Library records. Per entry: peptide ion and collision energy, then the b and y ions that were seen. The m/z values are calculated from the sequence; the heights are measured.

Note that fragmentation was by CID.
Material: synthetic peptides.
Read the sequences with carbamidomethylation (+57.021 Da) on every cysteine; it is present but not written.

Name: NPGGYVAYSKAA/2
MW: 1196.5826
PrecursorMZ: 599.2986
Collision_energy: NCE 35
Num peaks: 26
212.103 6 b2
269.124 4 b3
289.187 6 y3
326.146 3 b4
355.198 1 y7++
376.219 16 y4
436.729 1 y8++
465.240 1 y9++
489.209 12 b5
493.751 3 y10++
519.256 32 b10++
539.282 23 y5
542.277 67 y11++
554.775 100 b11++
588.278 14 b6
610.320 26 y6
659.315 13 b7
709.388 22 y7
822.378 19 b8
872.451 7 y8
909.410 20 b9
929.473 15 y9
986.494 12 y10
1037.505 21 b10
1083.547 1 y11
1108.542 1 b11

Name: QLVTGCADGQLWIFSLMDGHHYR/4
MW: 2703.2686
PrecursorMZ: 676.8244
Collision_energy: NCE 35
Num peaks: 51
223.779 1 y5+++
238.124 1 y3++
242.150 2 b2
262.121 1 y6+++
306.654 1 y4++
335.164 1 y5++
338.182 1 y2
341.218 6 b3
343.496 1 y8+++
372.507 3 y9+++
442.266 6 b4
458.198 6 y7++
459.224 3 y11+++
475.241 2 y3
499.287 5 b5
521.250 19 y12+++
558.256 13 y9++
601.631 5 y14+++
612.300 7 y4
620.638 15 y15+++
631.790 25 y10++
658.981 69 y16+++
659.318 69 b6
669.322 8 y5
688.332 40 y11++
730.355 12 b7
755.011 14 y19+++
781.372 100 y12++
784.349 1 y6
788.693 27 y20+++
789.705 6 b21+++
821.716 15 y21+++
837.914 25 y13++
844.060 3 b22+++
845.382 11 b8
859.411 3 y22+++
901.943 8 y14++
902.404 14 b9
915.389 3 y7
930.454 24 y15++
987.968 27 y16++
1023.486 14 y17++
1028.473 3 y8
1030.462 11 b10
1103.501 1 y18++
1115.505 1 y9
1115.525 1 b20++
1143.546 9 b11
1182.536 1 y20++
1265.586 1 b22++
1329.626 1 b12

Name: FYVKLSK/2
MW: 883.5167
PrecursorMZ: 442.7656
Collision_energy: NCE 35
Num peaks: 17
147.113 3 y1
234.145 3 y2
238.166 1 y4++
269.655 1 b4++
287.700 1 y5++
311.139 27 b2
326.197 1 b5++
347.229 7 y3
369.231 10 y6++
369.713 10 b6++
410.207 5 b3
475.324 15 y4
538.302 2 b4
574.392 100 y5
651.386 4 b5
737.456 15 y6
738.419 13 b6